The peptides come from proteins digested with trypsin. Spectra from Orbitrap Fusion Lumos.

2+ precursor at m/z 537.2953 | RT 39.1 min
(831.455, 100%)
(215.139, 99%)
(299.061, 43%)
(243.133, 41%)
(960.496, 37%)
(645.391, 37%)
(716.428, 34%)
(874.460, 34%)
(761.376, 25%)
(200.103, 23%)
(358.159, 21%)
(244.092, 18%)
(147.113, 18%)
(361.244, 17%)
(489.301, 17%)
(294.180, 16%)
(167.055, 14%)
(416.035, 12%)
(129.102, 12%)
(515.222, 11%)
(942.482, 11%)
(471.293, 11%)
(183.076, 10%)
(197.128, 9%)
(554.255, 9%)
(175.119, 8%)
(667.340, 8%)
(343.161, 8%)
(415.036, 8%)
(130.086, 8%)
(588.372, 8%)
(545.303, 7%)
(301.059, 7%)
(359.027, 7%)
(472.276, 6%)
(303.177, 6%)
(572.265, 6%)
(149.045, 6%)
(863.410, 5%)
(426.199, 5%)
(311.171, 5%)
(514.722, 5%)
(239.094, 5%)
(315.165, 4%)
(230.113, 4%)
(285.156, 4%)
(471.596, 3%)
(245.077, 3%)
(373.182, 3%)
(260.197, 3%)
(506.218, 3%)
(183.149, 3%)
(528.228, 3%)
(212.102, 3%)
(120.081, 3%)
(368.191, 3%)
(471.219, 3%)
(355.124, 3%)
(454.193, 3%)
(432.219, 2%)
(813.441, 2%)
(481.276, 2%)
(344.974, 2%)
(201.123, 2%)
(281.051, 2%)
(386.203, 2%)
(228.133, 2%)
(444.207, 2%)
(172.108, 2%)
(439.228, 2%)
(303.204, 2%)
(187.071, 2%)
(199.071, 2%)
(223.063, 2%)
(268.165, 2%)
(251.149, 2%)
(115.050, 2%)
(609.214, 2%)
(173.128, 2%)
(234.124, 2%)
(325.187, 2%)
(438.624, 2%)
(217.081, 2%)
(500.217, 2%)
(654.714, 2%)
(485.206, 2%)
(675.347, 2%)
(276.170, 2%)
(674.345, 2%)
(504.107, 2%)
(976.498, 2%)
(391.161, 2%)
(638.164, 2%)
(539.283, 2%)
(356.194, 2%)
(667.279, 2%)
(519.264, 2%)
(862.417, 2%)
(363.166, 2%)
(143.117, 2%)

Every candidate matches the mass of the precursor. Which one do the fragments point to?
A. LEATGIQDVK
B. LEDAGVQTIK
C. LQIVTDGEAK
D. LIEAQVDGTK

B

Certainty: 99%
Peak assignments:
147.11 → y1 +K
260.20 → y2 +I
361.24 → y3 +T
489.30 → y4 +Q
588.37 → y5 +V
645.39 → y6 +G
716.43 → y7 +A
831.46 → y8 +D
960.50 → y9 +E
243.13 → b2 +LE
358.16 → b3 +D
129.10 → y1-H2O
130.09 → y1-NH3
471.29 → y4-H2O
472.28 → y4-NH3
813.44 → y8-H2O
942.48 → y9-H2O
215.14 → a2
187.07 → int(DA)
212.10 → int(QT-H2O)
217.08 → int(ED-CO)
228.13 → int(VQ)
230.11 → int(QT)
244.09 → int(DAG)
245.08 → int(ED)
285.16 → int(GVQ)
343.16 → int(DAGV)
356.19 → int(AGVQ)
386.20 → int(GVQT)